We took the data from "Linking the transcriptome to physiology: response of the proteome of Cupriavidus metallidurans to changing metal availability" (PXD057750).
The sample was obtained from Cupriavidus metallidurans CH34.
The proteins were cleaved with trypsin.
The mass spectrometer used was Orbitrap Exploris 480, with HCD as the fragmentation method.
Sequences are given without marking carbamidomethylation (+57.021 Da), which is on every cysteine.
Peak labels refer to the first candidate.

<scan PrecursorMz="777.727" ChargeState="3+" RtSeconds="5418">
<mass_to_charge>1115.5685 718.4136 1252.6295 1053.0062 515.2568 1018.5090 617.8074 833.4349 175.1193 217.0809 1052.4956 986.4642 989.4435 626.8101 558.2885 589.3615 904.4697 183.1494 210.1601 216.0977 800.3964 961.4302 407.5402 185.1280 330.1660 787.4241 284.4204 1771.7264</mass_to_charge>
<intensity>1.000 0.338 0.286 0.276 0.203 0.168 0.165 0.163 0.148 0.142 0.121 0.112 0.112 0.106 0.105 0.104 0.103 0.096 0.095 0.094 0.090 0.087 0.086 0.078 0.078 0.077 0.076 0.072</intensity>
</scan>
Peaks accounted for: 175.1193 [y1]; 210.1601 [b2-H2O]; 217.0809 [int(SE)]; 330.1660 [int(SEL)]; 558.2885 [y10^2]; 589.3615 [y5]; 617.8074 [y11-H2O^2]; 626.8101 [y11^2]; 718.4136 [y6]; 833.4349 [y7]; 904.4697 [y8]; 1018.5090 [y9]; 1052.4956 [y18^2]; 1053.0062 [y18^2 13C]; 1115.5685 [y10]; 1252.6295 [y11]
Suggested sequence: KVSELYDMIHPNAN[Deamidated]ETLTVR
P(correct): 0.90
Modifications: deamidation on N14
Chemical formula: C101H163N27O34S
Matched intensity: 74%
Backbone bonds with an ion: 9 of 19
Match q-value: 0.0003
Protein match: Antioxidant protein LsfA (Rmet_2654, Q1LJZ7)
Order not shown by the fragments: K1-V2, S3-I9, T16-V19